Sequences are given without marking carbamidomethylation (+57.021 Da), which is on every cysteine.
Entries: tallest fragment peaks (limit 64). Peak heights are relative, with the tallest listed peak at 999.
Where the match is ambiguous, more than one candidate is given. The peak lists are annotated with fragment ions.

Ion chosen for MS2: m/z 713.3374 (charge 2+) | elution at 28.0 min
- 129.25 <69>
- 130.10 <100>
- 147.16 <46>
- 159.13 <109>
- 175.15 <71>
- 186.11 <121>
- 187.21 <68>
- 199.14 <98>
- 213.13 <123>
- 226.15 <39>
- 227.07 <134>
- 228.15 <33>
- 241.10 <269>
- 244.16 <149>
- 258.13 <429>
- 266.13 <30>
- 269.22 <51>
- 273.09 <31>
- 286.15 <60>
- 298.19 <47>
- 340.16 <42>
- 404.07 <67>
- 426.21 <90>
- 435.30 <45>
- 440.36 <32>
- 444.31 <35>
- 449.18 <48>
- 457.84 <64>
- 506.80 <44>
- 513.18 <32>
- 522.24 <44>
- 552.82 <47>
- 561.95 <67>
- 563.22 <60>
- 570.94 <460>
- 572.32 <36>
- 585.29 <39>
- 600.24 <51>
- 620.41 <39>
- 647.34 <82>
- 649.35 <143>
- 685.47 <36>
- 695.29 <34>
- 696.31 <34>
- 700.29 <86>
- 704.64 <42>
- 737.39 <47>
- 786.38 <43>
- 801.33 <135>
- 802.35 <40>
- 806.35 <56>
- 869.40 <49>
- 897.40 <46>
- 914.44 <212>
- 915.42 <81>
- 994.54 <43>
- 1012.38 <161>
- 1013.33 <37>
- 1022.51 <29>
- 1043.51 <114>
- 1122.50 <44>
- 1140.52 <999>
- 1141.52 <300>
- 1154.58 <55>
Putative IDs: unidentified
Observed mass: 1424.660 Da

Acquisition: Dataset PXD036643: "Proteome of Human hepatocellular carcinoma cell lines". Organism: Homo sapiens. Proteomic profiling of nine commonly used hepatocellular carcinoma cell lines, with each cell line's digest fractionated by high-pH reversed-phase chromatography into six fractions and analysed by data-dependent LC-MS/MS. The aim is a proteome overview of the cell lines and a spectral library for DIA quantification. The runs here are the six fractions of one replicate of the HCCLM3 cell line. Cells lysed in T-PER with sonication, FASP trypsin digestion, high-pH reversed-phase tip fractionation into six fractions; nanoLC C18 80-min gradient on Orbitrap Fusion Lumos, DDA with HCD and ion-trap MS2. Experimental condition: run type: fraction series; strain: HCCLM3; material: cultured cells; health: hepatocellular carcinoma; medium: DMEM with 10% fetal bovine serum; extract: whole-cell lysate tryptic peptides, high-pH reversed-phase fractionated; fraction: 4. Proteins were digested with trypsin. Fragmented by HCD. Fragments were measured at unit resolution, so match them within 0.5 m/z.